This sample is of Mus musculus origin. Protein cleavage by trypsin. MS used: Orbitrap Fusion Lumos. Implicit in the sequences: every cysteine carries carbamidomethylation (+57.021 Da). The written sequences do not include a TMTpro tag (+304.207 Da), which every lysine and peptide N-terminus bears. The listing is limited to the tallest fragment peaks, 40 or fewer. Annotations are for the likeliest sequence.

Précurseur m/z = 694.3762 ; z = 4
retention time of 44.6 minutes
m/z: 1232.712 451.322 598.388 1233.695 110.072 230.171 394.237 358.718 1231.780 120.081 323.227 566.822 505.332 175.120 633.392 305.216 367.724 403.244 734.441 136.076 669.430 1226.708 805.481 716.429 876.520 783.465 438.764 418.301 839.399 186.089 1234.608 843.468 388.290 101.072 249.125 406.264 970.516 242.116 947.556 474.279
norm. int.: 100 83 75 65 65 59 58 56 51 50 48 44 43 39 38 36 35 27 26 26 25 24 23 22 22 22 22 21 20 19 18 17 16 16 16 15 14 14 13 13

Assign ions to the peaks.
451.322,y1 +K
598.388,y2 +F
669.430,y3 +A
783.465,y4 +N
406.264,b1 +T
505.332,b2 +V
633.392,b3 +Q
734.441,b4 +T
805.481,b5 +A
876.520,b6 +A
947.556,b7 +A
716.429,b4-H2O
101.072,imm. Q
120.081,imm. F
305.216,intact tag

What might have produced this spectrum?
TVQTAAANAASTAATSAAQNAFK, 90%

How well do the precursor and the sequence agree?
Compared with the calculated m/z (694.3787), the error amounts to -3.6 ppm.

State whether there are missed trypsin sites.
No missed sites.